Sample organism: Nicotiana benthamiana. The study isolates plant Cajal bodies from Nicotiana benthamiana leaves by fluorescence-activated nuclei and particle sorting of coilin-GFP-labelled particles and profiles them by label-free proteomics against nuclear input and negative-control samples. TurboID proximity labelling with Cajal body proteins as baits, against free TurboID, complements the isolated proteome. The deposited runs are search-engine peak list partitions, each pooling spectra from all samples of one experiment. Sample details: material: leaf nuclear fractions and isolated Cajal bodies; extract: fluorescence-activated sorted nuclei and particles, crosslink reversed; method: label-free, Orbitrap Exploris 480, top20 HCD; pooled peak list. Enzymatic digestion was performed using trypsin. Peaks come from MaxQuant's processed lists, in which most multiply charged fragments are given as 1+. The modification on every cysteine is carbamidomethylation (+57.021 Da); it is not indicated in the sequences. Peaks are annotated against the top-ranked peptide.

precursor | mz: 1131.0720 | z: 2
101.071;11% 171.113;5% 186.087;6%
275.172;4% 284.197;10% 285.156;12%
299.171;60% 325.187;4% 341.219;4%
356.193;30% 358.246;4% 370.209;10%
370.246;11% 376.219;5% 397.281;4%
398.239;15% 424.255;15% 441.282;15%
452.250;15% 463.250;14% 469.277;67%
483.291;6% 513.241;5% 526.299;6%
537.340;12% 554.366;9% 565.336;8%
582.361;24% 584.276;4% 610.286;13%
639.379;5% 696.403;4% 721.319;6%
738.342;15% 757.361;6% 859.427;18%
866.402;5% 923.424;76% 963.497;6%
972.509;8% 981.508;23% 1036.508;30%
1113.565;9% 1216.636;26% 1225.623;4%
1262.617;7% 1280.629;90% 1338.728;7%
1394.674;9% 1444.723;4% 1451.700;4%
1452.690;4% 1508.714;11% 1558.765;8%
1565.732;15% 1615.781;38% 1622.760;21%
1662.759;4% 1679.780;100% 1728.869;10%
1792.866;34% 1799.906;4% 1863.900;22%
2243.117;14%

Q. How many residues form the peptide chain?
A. A total of 23 residues.

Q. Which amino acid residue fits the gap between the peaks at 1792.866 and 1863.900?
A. A difference of 71.034 is observed; it matches alanine (A), residue mass 71.037.

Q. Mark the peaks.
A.
275.172: y2
376.219: y3
463.250: y4
610.286: y5
738.342: y6
866.402: y7
923.424: y8
1036.508: y9
1280.629: y11
1394.674: y12
1451.700: y13
1508.714: y14
1565.732: y15
1622.760: y16
1679.780: y17
1792.866: y18
1863.900: y19
171.113: b2
299.171: b3
398.239: b4
469.277: b5
582.361: b6
639.379: b7
696.403: b8
981.508: b12
1225.623: b14
1338.728: b15
721.319: y6-NH3
859.427: y8-CH4SO
972.509: y9-CH4SO
1216.636: y11-CH4SO
1262.617: y11-H2O
1444.723: y14-CH4SO
1558.765: y16-CH4SO
1615.781: y17-CH4SO
1662.759: y17-NH3
1728.869: y18-CH4SO
1799.906: y19-CH4SO
452.250: b5-NH3
565.336: b6-NH3
963.497: b12-H2O
370.246: a4
441.282: a5
554.366: a6
186.087: int(GQ)
284.197: int(VAI)
285.156: int(GQV)
341.219: int(VAIG)
356.193: int(GQVA)
101.071: imm Q

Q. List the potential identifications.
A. IGQVAIGGGGGNPFLGQQM(+15.99)STQK 99%

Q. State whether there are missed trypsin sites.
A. No site was missed.

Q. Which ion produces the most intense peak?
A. m/z 1679.780 is labelled y17, which refers to the last 17 residues (GGGGGNPFLGQQMSTQK), charge 1+.

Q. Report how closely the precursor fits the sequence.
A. Theoretical m/z = 1131.0708, thus error = +1.1 ppm.

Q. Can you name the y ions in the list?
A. y2, y3, y4, y5, y6, y7, y8, y9, y11, y12, y13, y14, y15, y16, y17, y18 and y19.